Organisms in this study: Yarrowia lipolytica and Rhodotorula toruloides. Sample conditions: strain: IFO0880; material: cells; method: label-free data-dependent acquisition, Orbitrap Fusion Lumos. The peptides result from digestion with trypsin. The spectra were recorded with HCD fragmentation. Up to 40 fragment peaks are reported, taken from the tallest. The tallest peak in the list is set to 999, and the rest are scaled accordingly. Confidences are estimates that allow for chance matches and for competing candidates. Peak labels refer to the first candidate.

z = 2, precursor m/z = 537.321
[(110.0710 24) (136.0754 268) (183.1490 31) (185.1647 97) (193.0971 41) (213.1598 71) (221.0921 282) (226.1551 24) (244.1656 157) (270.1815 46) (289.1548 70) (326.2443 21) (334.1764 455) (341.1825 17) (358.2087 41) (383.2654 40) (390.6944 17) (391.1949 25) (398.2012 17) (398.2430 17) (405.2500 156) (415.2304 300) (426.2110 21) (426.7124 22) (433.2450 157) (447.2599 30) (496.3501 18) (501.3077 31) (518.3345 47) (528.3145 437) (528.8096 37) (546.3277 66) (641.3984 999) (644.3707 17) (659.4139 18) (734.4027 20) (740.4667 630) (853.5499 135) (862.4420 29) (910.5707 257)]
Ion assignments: 244.1656 -> y2 +PK, 358.2087 -> y3 +N, 415.2304 -> y4 +G, 528.3145 -> y5 +L, 641.3984 -> y6 +I, 740.4667 -> y7 +V, 853.5499 -> y8 +L, 910.5707 -> y9 +G, 221.0921 -> b2 +YG, 334.1764 -> b3 +L, 433.2450 -> b4 +V, 546.3277 -> b5 +I, 659.4139 -> b6 +L, 226.1551 -> y2-H2O, 341.1825 -> y3-NH3, 398.2012 -> y4-NH3, 193.0971 -> a2, 405.2500 -> a4, 518.3345 -> a5, 528.8096 -> p-NH3²⁺, 185.1647 -> LV-CO internal, 213.1598 -> LV internal, 270.1815 -> GLV internal, 326.2443 -> LVI internal, 383.2654 -> GLVI internal, 398.2430 -> ILGN internal, 136.0754 -> imm. Y
Candidates:
#1 YGLVILGNPK: 99%
Modifications: none
Intensity explained: 93%
Measured neutral mass: 1072.627 Da
Stretches of unproven order: P9-K10